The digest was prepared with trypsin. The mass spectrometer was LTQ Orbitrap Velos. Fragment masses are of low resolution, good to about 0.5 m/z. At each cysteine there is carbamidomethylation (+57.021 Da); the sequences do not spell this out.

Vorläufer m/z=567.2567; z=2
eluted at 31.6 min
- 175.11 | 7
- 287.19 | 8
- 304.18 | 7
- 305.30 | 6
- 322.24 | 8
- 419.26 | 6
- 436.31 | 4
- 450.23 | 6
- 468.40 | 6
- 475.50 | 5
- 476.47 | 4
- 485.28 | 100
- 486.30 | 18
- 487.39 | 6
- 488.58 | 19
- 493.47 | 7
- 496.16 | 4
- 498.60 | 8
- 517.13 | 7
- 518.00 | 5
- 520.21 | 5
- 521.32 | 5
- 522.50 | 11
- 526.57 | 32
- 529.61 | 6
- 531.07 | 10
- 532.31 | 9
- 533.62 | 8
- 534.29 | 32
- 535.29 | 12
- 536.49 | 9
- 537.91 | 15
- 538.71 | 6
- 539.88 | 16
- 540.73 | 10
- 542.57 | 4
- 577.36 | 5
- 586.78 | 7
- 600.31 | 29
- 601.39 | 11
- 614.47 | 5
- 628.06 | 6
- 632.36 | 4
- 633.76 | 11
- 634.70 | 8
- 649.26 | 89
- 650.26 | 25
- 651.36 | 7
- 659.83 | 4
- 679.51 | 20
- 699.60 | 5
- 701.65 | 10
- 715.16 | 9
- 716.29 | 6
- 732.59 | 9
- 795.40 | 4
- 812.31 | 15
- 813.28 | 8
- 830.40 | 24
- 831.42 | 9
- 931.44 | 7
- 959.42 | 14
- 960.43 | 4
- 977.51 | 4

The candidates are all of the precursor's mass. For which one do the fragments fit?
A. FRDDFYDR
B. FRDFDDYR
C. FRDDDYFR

C, sequence FRDDDYFR. b and y ion matches: 9 for A, 7 for B and 13 for C.

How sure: 99%
Peak labels:
| m/z | ion |
|---|---|
| 175.11 | y1 |
| 287.19 | b2-NH3 |
| 322.24 | y2 |
| 419.26 | b3 |
| 485.28 | y3 |
| 486.30 | y3 13C |
| 534.29 | b4 |
| 535.29 | b4 13C |
| 600.31 | y4 |
| 601.39 | y4 13C |
| 632.36 | b5-NH3 |
| 649.26 | b5 |
| 650.26 | b5 13C |
| 795.40 | b6-NH3 |
| 812.31 | b6 |
| 813.28 | b6 13C |
| 830.40 | y6 |
| 831.42 | y6 13C |
| 931.44 | a7 |
| 959.42 | b7 |
| 960.43 | b7 13C |